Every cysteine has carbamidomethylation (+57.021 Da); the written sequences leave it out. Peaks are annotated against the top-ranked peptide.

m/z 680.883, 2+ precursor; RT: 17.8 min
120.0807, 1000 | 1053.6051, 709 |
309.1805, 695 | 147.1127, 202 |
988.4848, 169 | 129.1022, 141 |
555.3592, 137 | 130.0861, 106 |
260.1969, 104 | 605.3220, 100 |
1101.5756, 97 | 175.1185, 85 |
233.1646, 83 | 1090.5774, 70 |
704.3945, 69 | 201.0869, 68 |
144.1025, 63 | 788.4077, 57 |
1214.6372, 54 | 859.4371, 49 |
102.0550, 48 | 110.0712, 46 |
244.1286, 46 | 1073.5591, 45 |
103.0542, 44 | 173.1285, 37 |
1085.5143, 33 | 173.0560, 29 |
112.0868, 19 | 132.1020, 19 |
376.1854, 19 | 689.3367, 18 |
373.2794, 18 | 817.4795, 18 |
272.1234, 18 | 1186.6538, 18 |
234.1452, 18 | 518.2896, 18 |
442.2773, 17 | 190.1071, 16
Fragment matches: 147.1127 (y1), 260.1969 (y2), 373.2794 (y3), 689.3367 (b6), 788.4077 (b7), 859.4371 (b8), 988.4848 (b9), 1101.5756 (b10), 1214.6372 (b11), 129.1022 (y1-H2O), 130.0861 (y1-NH3), 555.3592 (y5-H2O), 1186.6538 (y11-H2O), 201.0869 (int. AE), 102.0550 (Imm-E), 112.0868 (Imm-R-NH3), 120.0807 (Imm-F)
Top hit: REFQAGVAEIIK
ID confidence: confident, 99%
Runners-up: -
PTMs: none | Chemical formula: C61H101N17O18 | Intensity explained: 50% | Backbone bonds with an ion: 6 of 11 | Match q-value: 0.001 | Protein match: 3-dehydroquinate synthase (aroB, P56081) | Residues: 166-177

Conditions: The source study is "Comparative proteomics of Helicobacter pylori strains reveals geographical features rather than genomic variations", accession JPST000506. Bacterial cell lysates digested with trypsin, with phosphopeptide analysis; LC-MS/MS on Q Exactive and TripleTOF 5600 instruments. Experimental condition: organism: Helicobacter pylori. Protease used: trypsin.